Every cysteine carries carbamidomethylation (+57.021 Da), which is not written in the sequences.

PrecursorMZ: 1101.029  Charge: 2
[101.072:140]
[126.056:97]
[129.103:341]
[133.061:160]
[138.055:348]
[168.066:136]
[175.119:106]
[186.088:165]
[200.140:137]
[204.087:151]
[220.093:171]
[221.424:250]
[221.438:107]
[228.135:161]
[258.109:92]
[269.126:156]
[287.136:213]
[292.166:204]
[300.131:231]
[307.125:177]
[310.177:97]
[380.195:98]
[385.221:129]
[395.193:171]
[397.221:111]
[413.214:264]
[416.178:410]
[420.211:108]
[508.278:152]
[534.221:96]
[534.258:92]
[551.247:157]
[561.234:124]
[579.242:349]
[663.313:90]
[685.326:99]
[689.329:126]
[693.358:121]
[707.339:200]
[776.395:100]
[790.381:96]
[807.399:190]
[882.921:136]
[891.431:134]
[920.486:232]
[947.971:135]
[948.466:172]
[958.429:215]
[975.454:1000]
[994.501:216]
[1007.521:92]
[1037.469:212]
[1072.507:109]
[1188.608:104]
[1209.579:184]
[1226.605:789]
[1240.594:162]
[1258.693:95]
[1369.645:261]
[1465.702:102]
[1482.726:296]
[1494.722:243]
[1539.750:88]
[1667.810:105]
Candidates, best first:
1. TGQEYKPGNPPAEIGQNISSN, 99%
PTMs: none
Calculated mass: 2200.0396 Da
Explained intensity: 72%
Bond coverage: 15 of 20
Protein match: Bifunctional glutamate/proline--tRNA ligase (EPRS1, P07814)
Protein's organism: Homo sapiens
Observed mass: 2200.043 Da
Stretches of unproven order: T1-Q3, P7-N9, P11-A12
Fragment matches: immonium Q at 101.072 | y1 at 133.061 | int GQ at 186.088 | int NI-CO at 200.140 | y2 at 220.093 | int NI at 228.135 | int QE at 258.109 | b3-H2O at 269.126 | b3 at 287.136 | int YK at 292.166 | int GQN at 300.131 | y3 at 307.125 | int NPPA at 380.195 | int PPAE at 395.193 | int KPGN at 397.221 | int IGQN at 413.214 | b4 at 416.178 | y4 at 420.211 | int PPAEI at 508.278 | y5 at 534.258 | a5 at 551.247 | b5-H2O at 561.234 | b5 at 579.242 | b13(2+) at 685.326 | b6-H2O at 689.329 | b6 at 707.339 | b17-NH3(2+) at 882.921 | b17(2+) at 891.431 | b18(2+) at 947.971 | b18(2+) isotope at 948.466 | b9-NH3 at 958.429 | b9 at 975.454 | b10 at 1072.507 | y12-NH3 at 1209.579 | y12 at 1226.605 | b12 at 1240.594 | b13 at 1369.645 | b14-NH3 at 1465.702 | b14 at 1482.726 | y15 at 1494.722 | b15 at 1539.750 | b16 at 1667.810

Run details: Sample organism: Homo sapiens. Conditions of this sample: material: bladder tissue; method: LC-MS/MS, Q Exactive HF. These are HCD spectra.